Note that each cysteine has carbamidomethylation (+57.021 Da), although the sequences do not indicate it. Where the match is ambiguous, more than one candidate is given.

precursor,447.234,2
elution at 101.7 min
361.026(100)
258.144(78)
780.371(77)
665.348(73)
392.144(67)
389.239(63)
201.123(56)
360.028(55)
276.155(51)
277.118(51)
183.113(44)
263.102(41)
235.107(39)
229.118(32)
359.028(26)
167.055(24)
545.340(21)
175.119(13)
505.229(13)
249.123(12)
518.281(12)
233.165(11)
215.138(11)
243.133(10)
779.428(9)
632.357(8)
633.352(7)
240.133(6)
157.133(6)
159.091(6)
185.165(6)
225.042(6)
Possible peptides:
  LDFEIEK | 99%
Elemental formula: C41H64N8O14; Calculated mass: 892.4542 Da; Matched intensity: 66%; Bond coverage: 5 of 6; Observed mass: 892.453 Da; Order not fixed by the main ion series: E6-K7
What each peak is: y2 276.155, y3 389.239, y4 518.281, y5 665.348, y6 780.371, b2 229.118, b4 505.229, y2-H2O 258.144, a2 201.123, internal EI-CO 215.138, internal DF-CO 235.107, internal EI 243.133, internal FE-CO 249.123, internal DF 263.102, internal FE 277.118, internal DFE 392.144

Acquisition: Taxon: Pseudomonas aeruginosa PAO1. Conditions of this sample: material: cells; medium: M9 minimal medium; time: 16 h (mid-log phase). The peptides come from proteins digested with trypsin. The instrument used was Q Exactive.